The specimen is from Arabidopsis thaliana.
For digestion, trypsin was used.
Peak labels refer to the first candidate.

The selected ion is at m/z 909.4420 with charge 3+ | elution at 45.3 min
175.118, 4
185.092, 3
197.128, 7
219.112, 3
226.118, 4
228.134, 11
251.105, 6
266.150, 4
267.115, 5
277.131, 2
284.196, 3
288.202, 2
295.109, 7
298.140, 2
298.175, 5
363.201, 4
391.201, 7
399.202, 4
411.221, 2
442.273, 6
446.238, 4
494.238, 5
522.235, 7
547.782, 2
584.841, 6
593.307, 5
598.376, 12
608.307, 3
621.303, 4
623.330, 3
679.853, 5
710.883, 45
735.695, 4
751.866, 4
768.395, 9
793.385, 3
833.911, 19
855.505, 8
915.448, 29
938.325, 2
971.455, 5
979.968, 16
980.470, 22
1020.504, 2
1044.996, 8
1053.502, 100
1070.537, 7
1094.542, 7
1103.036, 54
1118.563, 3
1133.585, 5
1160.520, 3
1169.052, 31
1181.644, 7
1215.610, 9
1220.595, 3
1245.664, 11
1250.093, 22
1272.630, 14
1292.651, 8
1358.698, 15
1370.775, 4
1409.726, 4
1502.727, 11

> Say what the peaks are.
  175.118 y1 +R
  288.202 y2 +L
  442.273 y4 +PG
  598.376 y5 +R
  584.841 y11^2
  710.883 y13^2 +HD
  768.395 y14^2 +D
  833.911 y15^2 +M
  915.448 y16^2 +Y
  979.968 y17^2 +E
  1053.502 y18^2 +F
  1103.036 y19^2 +V
  1250.093 y21^2 +YM
  228.134 b3 +GGI
  522.235 b5 +YM
  621.303 b6 +V
  971.455 y17-NH3^2
  1044.996 y18-NH3^2
  494.238 a5
  593.307 a6
  267.115 internal-YM-CO
  295.109 internal-YM
  980.470 y17^2 isotope

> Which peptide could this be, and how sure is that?
GGIYMVFEYMDHDLTGLADRPGLR - very strong

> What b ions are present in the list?
b3, b5 and b6.

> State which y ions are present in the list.
y1, y2, y4, y5, y11, y13, y14, y15, y16, y17, y18, y19 and y21.

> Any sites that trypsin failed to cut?
Missed sites: 0.